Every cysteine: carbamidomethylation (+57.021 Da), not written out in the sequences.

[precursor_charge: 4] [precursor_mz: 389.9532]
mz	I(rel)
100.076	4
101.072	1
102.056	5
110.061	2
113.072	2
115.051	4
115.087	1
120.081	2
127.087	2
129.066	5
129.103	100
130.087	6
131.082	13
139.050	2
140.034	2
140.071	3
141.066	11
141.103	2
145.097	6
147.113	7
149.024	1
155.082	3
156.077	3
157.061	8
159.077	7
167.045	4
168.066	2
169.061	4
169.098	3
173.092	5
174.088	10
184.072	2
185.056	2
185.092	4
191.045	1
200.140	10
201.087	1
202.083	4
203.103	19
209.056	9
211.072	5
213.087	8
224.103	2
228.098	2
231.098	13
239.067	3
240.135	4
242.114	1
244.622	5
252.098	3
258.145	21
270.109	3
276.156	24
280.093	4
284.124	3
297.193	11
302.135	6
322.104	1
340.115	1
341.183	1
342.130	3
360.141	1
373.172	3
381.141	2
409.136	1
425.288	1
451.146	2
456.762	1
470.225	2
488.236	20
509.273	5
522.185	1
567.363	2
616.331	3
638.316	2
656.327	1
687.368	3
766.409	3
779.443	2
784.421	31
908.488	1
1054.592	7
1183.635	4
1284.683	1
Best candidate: NSATEAAKPAKPDEK
Confidence in the match: 0.99
Mods: none; Chemical formula: C65H109N19O25; Mass error: -0.3 ppm; Intensity explained: 58%; Backbone bonds with an ion: 11 of 14; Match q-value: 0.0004; Stretches of unproven order: N1-S2, P12-D13
What each peak is: 102.06 (imm(E)), 129.10 (y1-H2O), 130.09 (y1-NH3), 147.11 (y1), 174.09 (a2), 184.07 (b2-H2O), 185.06 (b2-NH3), 202.08 (b2), 244.62 (y4 2+), 258.15 (y2-H2O), 276.16 (y2), 284.12 (internal ATE-H2O), 297.19 (internal AKP), 302.14 (internal ATE), 341.18 (internal KPD), 342.13 (internal PDE), 373.17 (y3-H2O), 425.29 (internal KPAK), 456.76 (y8 2+), 470.23 (y4-H2O), 488.24 (y4), 509.27 (internal PAKPD), 616.33 (y5), 638.32 (internal PAKPDE), 687.37 (y6), 766.41 (y7-H2O), 784.42 (y7), 1054.59 (y10), 1183.64 (y11), 1284.68 (y12)

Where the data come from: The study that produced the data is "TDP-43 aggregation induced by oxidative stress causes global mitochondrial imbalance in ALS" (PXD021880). The sample under study is from Mus musculus. Proteins were proteolysed with trypsin. Which instrument? Q Exactive HF. Fragment m/z values are singly charged equivalents where a charge could be assigned, and as recorded otherwise.